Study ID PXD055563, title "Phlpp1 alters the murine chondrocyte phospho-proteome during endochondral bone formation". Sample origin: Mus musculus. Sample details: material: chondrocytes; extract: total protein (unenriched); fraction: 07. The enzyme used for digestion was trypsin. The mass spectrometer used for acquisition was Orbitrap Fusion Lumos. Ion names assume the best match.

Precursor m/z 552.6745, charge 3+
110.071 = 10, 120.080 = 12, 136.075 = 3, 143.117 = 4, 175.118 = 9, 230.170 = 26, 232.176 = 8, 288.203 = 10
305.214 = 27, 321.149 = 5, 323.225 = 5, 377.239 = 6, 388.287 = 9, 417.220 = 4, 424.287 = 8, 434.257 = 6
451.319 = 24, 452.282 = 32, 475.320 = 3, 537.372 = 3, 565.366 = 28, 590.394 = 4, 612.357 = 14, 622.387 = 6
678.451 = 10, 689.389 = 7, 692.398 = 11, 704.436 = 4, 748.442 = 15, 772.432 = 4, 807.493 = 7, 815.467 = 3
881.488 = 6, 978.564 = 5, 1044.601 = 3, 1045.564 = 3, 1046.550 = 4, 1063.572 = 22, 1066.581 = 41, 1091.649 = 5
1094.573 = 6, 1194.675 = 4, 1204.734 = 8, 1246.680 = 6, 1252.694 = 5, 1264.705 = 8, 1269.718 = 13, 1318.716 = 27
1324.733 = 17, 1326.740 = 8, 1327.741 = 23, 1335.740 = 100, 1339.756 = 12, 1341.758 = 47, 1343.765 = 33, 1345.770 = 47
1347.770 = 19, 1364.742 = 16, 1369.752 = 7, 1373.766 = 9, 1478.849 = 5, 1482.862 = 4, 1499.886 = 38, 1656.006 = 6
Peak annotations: 451.319 y1; 978.564 y5; 1091.649 y6; 1204.734 y7; 452.282 b1; 565.366 b2; 678.451 b3; 807.493 b4; 590.394 y2-NH3; 704.436 y3-NH3; 424.287 a1; 537.372 a2; 1656.006 parent; 120.080 imm(F); 305.214 whole tag
Leading candidate: [TMTpro]-FLIEQNRK[TMTpro]
Estimated probability: 99%
Mods: a TMTpro tag on the N-terminus and a TMTpro tag on K8
Calculated monoisotopic mass: 1655.0016 Da
Cleavages seen: 5 of 7
Order taken from the database: Q5-R7